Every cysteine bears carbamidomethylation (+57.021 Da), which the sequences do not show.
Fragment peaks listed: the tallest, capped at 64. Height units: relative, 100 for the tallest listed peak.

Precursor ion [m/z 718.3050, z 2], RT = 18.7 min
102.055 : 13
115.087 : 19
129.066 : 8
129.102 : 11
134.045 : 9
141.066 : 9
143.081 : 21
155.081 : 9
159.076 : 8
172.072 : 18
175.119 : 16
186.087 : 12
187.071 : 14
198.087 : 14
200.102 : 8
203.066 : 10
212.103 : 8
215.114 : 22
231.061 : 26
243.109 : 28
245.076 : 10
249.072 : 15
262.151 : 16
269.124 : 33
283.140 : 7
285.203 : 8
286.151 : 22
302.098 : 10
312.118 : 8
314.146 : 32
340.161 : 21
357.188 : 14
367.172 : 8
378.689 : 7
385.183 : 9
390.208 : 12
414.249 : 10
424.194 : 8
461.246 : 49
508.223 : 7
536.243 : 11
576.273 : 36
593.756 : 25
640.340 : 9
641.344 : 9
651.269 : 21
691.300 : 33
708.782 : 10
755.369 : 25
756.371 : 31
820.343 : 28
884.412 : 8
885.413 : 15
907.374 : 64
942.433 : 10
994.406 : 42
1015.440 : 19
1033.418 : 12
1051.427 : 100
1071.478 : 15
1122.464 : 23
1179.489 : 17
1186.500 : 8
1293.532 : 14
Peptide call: AAGGGAGSSEDDAQSR
Certainty: 99%
Calculated mass: 1434.5971 Da | Precursor mass error: -1.2 ppm | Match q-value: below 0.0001 | Protein: Golgi phosphoprotein 3 (GOLPH3, Q9H4A6)
Marked peaks:
y1 175.119
y2 262.151
y3 390.208
y4 461.246
y5 576.273
y6 691.300
y7 820.343
y8 907.374
y9 994.406
y10 1051.427
y11 1122.464
y12 1179.489
y14 1293.532
b2 143.081
b3 200.102
b5 314.146
b6 385.183
y10-H2O 1033.418
b6-H2O 367.172
b7-H2O 424.194
a2 115.087
a5 286.151
a6 357.188
int AG 129.066
int DA-CO 159.076
int GGG 172.072
int AGG 186.087
int DA 187.071
int DD-CO 203.066
int DD 231.061
int AGGG 243.109
int ED 245.076
int DDA 302.098
imm(E) 102.055

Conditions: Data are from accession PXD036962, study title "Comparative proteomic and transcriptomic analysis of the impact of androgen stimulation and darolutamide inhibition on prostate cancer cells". Material from Homo sapiens was analysed. The sample: strain: VCaP; material: prostate cancer cell line. Digestion enzyme: trypsin. Fragmentation by HCD; spectra measured on Q Exactive Plus.